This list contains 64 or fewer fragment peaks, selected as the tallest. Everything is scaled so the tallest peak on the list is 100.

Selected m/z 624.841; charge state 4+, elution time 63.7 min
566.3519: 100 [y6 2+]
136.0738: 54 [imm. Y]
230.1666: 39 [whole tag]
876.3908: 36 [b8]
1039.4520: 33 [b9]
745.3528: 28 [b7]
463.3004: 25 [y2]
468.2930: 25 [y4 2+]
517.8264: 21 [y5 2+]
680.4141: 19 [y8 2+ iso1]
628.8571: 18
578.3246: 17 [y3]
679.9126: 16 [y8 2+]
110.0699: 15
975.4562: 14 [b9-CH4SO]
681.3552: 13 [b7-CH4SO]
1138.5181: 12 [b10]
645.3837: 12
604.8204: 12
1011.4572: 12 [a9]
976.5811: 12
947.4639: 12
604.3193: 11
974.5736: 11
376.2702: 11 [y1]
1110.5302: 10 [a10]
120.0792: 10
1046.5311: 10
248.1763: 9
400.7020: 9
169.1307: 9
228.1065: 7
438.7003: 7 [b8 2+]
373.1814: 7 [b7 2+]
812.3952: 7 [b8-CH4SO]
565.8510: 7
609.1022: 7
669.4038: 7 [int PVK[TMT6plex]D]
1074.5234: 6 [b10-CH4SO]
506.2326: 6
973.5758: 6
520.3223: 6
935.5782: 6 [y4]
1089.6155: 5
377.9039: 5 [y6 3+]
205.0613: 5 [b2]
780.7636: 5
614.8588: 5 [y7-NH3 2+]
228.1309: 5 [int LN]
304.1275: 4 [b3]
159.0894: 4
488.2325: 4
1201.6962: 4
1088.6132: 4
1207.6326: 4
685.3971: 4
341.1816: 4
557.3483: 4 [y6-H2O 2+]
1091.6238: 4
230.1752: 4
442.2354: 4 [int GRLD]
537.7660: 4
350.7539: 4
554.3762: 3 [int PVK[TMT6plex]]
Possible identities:
#1 M[Oxidation]GVGRLDMYVLNPVK[TMT6plex]DSK[TMT6plex], probability 99%
Elemental formula: C104[13C]8H188N26[15N]2O31S2; Intensity explained: 70%; Cleavages seen: 12 of 17; From protein: Microtubule-associated protein 1A (Map1a, Q9QYR6); Observed mass: 2495.335 Da; Order taken from the database: M1-G2, G4-D7, L11-N12

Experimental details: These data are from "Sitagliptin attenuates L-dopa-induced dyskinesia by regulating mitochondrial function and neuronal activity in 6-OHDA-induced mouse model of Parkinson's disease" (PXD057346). Sample species: Mus musculus. Sample conditions: run type: fraction series; material: striatum; mixed conditions: vehicle + L-dopa and sitagliptin + L-dopa; fraction: fraction 11. Enzymatic digestion was performed using trypsin. Instrument = Orbitrap Exploris 240; fragmentation = HCD.